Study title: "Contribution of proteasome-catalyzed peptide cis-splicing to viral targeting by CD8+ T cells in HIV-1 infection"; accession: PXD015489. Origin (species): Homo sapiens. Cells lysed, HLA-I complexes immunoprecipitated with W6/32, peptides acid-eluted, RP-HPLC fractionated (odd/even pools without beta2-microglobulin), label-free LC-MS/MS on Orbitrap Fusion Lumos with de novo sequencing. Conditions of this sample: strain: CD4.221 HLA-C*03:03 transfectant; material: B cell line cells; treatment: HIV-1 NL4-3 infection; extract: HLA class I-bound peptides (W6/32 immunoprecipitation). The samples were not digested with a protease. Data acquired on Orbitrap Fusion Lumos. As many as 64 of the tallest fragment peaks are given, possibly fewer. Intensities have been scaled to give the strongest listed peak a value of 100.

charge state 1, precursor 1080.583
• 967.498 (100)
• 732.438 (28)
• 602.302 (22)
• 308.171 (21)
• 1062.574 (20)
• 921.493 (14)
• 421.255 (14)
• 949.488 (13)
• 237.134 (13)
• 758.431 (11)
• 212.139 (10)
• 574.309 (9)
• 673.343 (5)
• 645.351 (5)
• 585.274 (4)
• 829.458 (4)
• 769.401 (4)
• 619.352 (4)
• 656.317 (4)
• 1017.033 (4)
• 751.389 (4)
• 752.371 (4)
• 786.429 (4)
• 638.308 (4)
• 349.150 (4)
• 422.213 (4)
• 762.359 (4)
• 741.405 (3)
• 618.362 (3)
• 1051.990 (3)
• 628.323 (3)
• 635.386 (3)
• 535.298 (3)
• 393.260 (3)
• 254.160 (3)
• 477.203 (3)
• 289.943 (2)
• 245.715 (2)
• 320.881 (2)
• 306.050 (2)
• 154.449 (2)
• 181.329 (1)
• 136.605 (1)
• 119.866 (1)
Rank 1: FSNPRALYL (prob. 99%)
Modified residues: none
Formula: C51H77N13O13
Calculated mass: 1079.5764 Da
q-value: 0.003
From protein: Small subunit processome component 20 homolog (UTP20, O75691)
Location: 925-933
Protein's organism: Homo sapiens
Annotated peaks: 349.150 b3, 574.309 a5, 585.274 b5-NH3, 602.302 b5, 618.362 y5-NH3, 635.386 y5, 656.317 b6-NH3, 673.343 b6, 732.438 y6, 758.431 a7, 769.401 b7-NH3, 786.429 b7, 829.458 y7-NH3, 921.493 a8, 949.488 b8, 1062.574 parent-H2O